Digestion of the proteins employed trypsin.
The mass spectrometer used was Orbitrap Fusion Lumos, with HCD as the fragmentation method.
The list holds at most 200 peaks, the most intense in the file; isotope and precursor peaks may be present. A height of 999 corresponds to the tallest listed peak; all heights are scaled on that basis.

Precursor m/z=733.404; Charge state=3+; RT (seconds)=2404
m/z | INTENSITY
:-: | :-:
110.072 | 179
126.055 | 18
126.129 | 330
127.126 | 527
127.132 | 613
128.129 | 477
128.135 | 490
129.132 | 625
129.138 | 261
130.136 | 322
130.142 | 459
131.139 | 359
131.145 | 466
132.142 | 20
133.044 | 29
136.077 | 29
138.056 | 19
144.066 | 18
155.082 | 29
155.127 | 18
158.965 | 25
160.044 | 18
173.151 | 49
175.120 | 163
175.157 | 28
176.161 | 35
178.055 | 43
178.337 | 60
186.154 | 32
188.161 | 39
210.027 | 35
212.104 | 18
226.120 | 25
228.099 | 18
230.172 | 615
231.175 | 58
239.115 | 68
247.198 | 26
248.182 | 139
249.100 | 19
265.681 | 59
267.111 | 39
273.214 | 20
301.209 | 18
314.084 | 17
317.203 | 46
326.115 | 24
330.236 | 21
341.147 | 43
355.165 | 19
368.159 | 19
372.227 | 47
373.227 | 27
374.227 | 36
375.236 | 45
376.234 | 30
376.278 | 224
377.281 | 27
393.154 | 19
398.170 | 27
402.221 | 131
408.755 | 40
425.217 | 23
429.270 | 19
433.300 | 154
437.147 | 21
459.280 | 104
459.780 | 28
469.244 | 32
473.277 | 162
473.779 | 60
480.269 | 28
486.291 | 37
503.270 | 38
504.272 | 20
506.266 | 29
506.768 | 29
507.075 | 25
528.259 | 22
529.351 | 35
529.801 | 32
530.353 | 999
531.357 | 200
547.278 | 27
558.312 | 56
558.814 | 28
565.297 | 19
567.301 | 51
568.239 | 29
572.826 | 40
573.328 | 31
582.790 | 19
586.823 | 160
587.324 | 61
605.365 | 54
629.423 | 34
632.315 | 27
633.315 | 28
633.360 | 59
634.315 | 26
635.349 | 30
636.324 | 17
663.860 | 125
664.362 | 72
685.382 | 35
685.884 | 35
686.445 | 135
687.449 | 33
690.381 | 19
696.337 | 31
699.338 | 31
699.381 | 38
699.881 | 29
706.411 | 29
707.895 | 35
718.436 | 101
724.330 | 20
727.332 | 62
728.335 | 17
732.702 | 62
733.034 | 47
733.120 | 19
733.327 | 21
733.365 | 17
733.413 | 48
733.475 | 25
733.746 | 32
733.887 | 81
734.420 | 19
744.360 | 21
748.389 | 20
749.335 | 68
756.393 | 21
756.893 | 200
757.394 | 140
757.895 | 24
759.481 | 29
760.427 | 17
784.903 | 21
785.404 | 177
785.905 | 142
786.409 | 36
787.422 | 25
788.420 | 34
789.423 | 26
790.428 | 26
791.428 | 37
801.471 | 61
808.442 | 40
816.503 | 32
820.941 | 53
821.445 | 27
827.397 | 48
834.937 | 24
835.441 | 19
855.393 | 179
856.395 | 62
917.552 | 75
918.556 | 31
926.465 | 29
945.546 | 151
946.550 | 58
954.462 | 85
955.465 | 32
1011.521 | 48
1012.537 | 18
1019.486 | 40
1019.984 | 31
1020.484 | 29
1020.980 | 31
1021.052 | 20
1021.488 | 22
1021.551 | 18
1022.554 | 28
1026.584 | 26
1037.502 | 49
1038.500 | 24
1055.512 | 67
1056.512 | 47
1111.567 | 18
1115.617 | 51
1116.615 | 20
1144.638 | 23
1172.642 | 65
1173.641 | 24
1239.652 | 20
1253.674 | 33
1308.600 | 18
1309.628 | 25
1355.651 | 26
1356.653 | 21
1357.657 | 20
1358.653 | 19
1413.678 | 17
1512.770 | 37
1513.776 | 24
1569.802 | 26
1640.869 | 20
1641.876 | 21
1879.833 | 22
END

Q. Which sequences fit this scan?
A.
1. (+229.16)-GDK(+229.16)GEP(+15.99)GGPGADGVPGK(+229.16)	strong

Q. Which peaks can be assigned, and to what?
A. 126.13 -> reporter | 127.13 -> reporter | 127.13 -> reporter | 128.13 -> reporter | 128.14 -> reporter | 129.13 -> reporter | 129.14 -> reporter | 130.14 -> reporter | 130.14 -> reporter | 131.14 -> reporter | 131.15 -> reporter | 132.14 -> reporter isotope | 155.08 -> internal GP | 212.10 -> internal GGP | 226.12 -> internal PGA | 228.10 -> internal P(+15.99)GG | 230.17 -> intact tag | 231.18 -> intact tag isotope | 265.68 -> y3(2+) | 341.15 -> internal PGAD | 374.23 -> a2 | 376.28 -> y1 | 377.28 -> y1 isotope | 398.17 -> internal PGADG | 402.22 -> b2 | 408.76 -> b4(2+) | 433.30 -> y2 | 473.28 -> b5(2+) | 473.78 -> b5(2+) isotope | 529.80 -> b6(2+) | 530.35 -> y3 | 531.36 -> y3 isotope | 558.31 -> b7(2+) | 558.81 -> b7(2+) isotope | 586.82 -> b8(2+) | 587.32 -> b8(2+) isotope | 629.42 -> y4 | 635.35 -> b9(2+) | 663.86 -> b10(2+) | 664.36 -> b10(2+) isotope | 686.45 -> y5 | 687.45 -> y5 isotope | 699.38 -> b11(2+) | 699.88 -> b11(2+) isotope | 733.41 -> prec(3+) | 733.75 -> prec(3+) isotope | 756.89 -> b12(2+) | 757.39 -> b12(2+) isotope | 757.90 -> b12(2+) 2nd isotope | 759.48 -> b3 | 785.40 -> b13(2+) | 785.91 -> b13(2+) isotope | 786.41 -> b13(2+) 2nd isotope | 801.47 -> y6 | 816.50 -> b4 | 834.94 -> b14(2+) | 835.44 -> b14(2+) isotope | 917.55 -> a5 | 918.56 -> a5 isotope | 945.55 -> b5 | 946.55 -> b5 isotope | 1026.58 -> y9 | 1115.62 -> b7 | 1116.62 -> b7 isotope | 1144.64 -> a8 | 1172.64 -> b8 | 1173.64 -> b8 isotope | 1253.67 -> y12 | 1512.77 -> b12 | 1513.78 -> b12 isotope | 1569.80 -> b13